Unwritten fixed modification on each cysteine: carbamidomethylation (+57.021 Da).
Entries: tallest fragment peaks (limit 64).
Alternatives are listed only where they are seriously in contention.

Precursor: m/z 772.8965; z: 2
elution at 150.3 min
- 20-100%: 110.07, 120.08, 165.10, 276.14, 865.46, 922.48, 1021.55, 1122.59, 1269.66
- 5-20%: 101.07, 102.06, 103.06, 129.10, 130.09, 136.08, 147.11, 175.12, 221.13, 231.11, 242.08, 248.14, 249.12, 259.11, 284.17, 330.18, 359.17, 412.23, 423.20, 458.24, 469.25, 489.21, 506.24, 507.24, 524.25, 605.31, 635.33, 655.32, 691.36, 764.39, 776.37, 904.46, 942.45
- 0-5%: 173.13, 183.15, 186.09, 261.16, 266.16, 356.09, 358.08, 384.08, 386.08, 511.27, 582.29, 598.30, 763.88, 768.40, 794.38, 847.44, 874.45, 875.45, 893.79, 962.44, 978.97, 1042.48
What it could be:
1) FQFTVGPLGEGGAHK (0.99)
Mods: none | Calculated monoisotopic mass: 1543.7783 Da | Matched intensity: 79% | Bond coverage: 12 of 14 | Neutral mass: 1543.778 Da | Residues the ladder does not order: F1-Q2, G12-A13
Peak annotations: 276.14 (b2), 120.08 (imm(F)), 922.48 (y10), 865.46 (y9), 1269.66 (y13), 1021.55 (y11), 1122.59 (y12), 110.07 (imm(H)), 259.11 (b2-NH3), 655.32 (y7), 506.24 (b4-H2O), 469.25 (y5), 423.20 (b3), 129.10 (y1-H2O), 231.11 (internal FT-H2O), 249.12 (internal FT), 524.25 (b4), 284.17 (y2), 605.31 (b5-H2O), 102.06 (imm(E)), 147.11 (y1), 412.23 (y4), 130.09 (y1-NH3), 904.46 (y10-H2O), 248.14 (a2), 635.33 (y13++), 764.39 (p-NH3++), 221.13 (internal FT-CO), 101.07 (imm(Q)), 847.44 (y9-H2O), 266.16 (y2-H2O), 598.30 (y6), 768.40 (y8), 511.27 (y11++)

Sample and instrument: The sample originates from Homo sapiens. Sample conditions: material: cells; extract: HLA class I bound peptides (immunoprecipitation); fraction: SCX fraction 3. Acquired with HCD fragmentation.